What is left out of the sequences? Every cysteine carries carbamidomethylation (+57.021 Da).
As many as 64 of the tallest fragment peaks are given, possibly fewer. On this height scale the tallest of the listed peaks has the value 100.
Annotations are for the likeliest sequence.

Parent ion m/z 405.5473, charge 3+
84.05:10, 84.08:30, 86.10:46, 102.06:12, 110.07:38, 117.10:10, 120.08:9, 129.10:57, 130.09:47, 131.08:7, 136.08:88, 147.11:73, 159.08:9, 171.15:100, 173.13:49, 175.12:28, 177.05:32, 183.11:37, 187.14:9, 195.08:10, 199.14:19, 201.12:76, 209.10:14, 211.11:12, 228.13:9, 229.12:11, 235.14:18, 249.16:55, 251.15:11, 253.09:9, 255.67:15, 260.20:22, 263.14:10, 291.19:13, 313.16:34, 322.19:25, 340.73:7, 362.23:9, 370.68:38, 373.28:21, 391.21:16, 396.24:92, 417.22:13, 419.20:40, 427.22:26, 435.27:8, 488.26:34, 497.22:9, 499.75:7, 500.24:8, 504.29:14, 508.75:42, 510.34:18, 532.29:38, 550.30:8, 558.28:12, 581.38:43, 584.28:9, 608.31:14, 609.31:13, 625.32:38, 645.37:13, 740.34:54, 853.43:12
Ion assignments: 84.05 is Q-17 immonium, 86.10 is L/I immonium, 110.07 is H immonium, 136.08 is Y immonium, 171.15 is a2, 175.12 is y1, 199.14 is b2, 313.16 is y5^2, 370.68 is y6^2, 417.22 is y3, 427.22 is y7^2, 488.26 is y4, 499.75 is y8-18^2, 500.24 is y8-17^2, 508.75 is y8^2, 558.28 is y9^2, 625.32 is y5, 740.34 is y6, 853.43 is y7
Proposed sequence: VVYIDHANQR
Estimated confidence: confident, 99%
PTMs: none; Elemental formula: C53H83N17O16; Precursor mass error: -0.2 ppm; Matched intensity: 38%; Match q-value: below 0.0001; Protein: Ubiquitin-protein ligase (Esi_0086_0094, D7G818); Position in protein: 198-207; Taxon: Ectocarpus siliculosus

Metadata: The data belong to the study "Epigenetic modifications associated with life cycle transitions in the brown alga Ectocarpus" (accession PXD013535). Source organism: Ectocarpus siliculosus. Proteins were proteolysed with trypsin. Tandem mass spectra were obtained on Q Exactive HF-X by means of HCD fragmentation.